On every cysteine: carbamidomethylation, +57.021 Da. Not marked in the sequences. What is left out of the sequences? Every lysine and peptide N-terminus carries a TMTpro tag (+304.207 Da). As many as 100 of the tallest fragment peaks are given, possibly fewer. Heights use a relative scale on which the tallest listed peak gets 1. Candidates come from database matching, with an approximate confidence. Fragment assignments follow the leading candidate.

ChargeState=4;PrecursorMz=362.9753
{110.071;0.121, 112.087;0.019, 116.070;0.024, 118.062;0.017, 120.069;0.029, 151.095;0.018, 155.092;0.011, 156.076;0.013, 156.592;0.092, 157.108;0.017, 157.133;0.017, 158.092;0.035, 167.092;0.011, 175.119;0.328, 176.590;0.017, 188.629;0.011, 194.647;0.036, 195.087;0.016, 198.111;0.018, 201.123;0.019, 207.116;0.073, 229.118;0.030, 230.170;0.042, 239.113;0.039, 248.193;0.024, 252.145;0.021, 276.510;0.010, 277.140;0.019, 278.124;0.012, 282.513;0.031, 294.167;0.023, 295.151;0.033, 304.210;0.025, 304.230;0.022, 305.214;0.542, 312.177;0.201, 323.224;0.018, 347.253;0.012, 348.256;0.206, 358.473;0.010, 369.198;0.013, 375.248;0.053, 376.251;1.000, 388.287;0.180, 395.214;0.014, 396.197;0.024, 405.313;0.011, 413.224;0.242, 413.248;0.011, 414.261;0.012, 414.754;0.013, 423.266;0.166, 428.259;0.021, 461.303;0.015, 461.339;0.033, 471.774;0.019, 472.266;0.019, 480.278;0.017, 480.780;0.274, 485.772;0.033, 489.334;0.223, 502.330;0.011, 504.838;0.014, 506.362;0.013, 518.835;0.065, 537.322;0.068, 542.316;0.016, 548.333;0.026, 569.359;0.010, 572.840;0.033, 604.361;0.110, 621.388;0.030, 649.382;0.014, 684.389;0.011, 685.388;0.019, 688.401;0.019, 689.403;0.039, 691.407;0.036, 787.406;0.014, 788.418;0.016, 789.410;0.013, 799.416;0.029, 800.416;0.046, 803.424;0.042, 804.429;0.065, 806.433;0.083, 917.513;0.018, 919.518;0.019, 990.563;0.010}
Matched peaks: 110.071: imm(H), 112.087: imm(R-NH3), 156.592: y2 2+, 157.108: y1-H2O, 158.092: y1-NH3, 175.119: y1, 198.111: y3-H2O 2+, 201.123: LD-CO internal, 207.116: y3 2+, 229.118: LD internal, 239.113: TH internal, 282.513: y4 3+, 294.167: y2-H2O, 295.151: y2-NH3, 305.214: cleaved tag, 312.177: y2, 348.256: a1, 358.473: prec-H2O 4+, 376.251: b1, 395.214: y3-H2O, 396.197: y3-NH3, 413.224: y3, 414.261: y4-H2O 2+, 414.754: y4-NH3 2+, 423.266: y4 2+, 461.339: a2, 471.774: y5-H2O 2+, 472.266: y5-NH3 2+, 480.780: y5 2+, 489.334: b2, 518.835: b4 2+, 537.322: y6 2+, 548.333: DK internal, 569.359: b5 2+, 604.361: b3, 649.382: DKT internal
Sequence: ALDKTHR (prob. 0.99)
Calculated monoisotopic mass: 1447.8756 Da; Precursor error: -2.4 ppm; Intensity explained: 75%; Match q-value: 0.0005

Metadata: The sample material stems from Homo sapiens. Protein cleavage by trypsin. Fragmentation was carried out by HCD, with Orbitrap Exploris 480 as the instrument.